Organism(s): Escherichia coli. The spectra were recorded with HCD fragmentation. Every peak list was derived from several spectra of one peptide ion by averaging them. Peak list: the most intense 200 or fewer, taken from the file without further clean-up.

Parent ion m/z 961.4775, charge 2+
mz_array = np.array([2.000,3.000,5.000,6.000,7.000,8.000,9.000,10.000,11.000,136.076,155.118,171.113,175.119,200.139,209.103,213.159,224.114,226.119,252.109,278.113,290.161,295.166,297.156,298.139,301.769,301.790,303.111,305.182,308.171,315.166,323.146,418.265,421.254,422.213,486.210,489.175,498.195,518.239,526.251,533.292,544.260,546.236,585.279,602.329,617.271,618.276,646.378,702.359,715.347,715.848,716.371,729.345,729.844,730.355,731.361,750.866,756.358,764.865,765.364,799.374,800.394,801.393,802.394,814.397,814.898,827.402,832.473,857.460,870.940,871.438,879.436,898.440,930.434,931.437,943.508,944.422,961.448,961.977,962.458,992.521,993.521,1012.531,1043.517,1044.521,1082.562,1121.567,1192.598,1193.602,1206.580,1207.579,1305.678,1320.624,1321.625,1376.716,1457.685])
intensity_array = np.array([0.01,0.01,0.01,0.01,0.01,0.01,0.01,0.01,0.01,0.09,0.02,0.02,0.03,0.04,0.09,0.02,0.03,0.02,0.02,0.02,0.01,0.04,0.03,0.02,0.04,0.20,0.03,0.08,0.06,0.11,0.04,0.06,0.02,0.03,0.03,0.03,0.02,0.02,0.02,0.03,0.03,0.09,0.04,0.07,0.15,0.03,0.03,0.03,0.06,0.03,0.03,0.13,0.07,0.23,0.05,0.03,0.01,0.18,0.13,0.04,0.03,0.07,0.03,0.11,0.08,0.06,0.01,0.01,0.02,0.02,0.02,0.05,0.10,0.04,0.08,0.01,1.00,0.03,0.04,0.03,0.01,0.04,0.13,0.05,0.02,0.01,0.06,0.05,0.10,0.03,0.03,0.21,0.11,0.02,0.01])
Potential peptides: {"KADC(cam)AAIAEIYNHAVLY": "confident"}
Intensity explained: 59%; Protein: L-amino acid N-acyltransferase MnaT (mnaT, P76112); Species: Escherichia coli; Stretches of unproven order: K1-A2, C4-A5
Peak annotations: 730.355 -> b7; 1320.624 -> b12; 764.865 -> b14++; 617.271 -> b6; 765.364 -> b14++ 13C; 729.345 -> b13++; 1043.517 -> b10; 315.166 -> b3; 814.397 -> b15++; 1321.625 -> b12 13C; 930.434 -> b9; 1206.580 -> b11; 546.236 -> b5; 136.076 -> immonium Y; 209.103 -> int. HA; 814.898 -> b15++ 13C; 729.844 -> b13++ 13C; 602.329 -> y5; 801.393 -> b8; 1192.598 -> y10; 308.171 -> int. HAV; 1044.521 -> b10 13C; 731.361 -> b7 13C; 1193.602 -> y10 13C; 295.166 -> y2; 323.146 -> int. NHA; 200.139 -> b2; 931.437 -> b9 13C; 716.371 -> y6; 992.521 -> y8; 702.359 -> a7; 303.111 -> int. C(cam)AA; 486.210 -> int. YNHA; 1207.579 -> b11 13C; 297.156 -> b3-H2O; 1305.678 -> y11; 802.394 -> b8 13C; 618.276 -> b6 13C; 224.114 -> int. NH-CO; 422.213 -> int. NHAV; 879.436 -> y7; 518.239 -> a5; 870.940 -> b16++; 871.438 -> b16++ 13C; 252.109 -> int. NH; 421.254 -> int. HAVL; 298.139 -> b3-NH3; 213.159 -> int. VL; 278.113 -> int. YN; 1376.716 -> y12; 171.113 -> int. AV; 756.358 -> b14-NH3++; 1121.567 -> y9; 1457.685 -> b13; 993.521 -> y8 13C